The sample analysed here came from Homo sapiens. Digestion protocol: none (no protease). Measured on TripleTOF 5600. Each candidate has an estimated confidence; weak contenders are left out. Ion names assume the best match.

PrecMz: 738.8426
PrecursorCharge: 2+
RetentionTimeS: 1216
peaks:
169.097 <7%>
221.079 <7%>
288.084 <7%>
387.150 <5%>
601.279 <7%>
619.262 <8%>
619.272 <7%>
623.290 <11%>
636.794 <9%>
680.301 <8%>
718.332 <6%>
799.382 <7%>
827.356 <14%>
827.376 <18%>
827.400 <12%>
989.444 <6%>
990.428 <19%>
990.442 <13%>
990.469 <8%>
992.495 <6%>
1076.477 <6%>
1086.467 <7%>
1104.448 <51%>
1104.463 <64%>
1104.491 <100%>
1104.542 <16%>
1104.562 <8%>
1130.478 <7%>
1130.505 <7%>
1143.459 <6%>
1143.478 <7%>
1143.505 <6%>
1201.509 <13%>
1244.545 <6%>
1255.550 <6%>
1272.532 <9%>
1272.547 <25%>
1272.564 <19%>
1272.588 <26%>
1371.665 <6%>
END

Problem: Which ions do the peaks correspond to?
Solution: b3 = 288.084, b4 = 387.150, b11++ = 601.279, b6 = 623.290, b12++ = 636.794, b7 = 680.301, a8 = 799.382, b8 = 827.376, b9 = 990.428, a10 = 1076.477, b10-H2O = 1086.467, b10 = 1104.463, b11 = 1201.509, b12-NH3 = 1255.550, b12 = 1272.564, b13 = 1371.665

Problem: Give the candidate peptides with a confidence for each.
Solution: DGDVVHGFYNPAVS
Confidence in the match: high

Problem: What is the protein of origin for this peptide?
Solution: Calcium-transporting ATPase type 2C member 1 (ATP2C1, P98194), residues 389 to 402.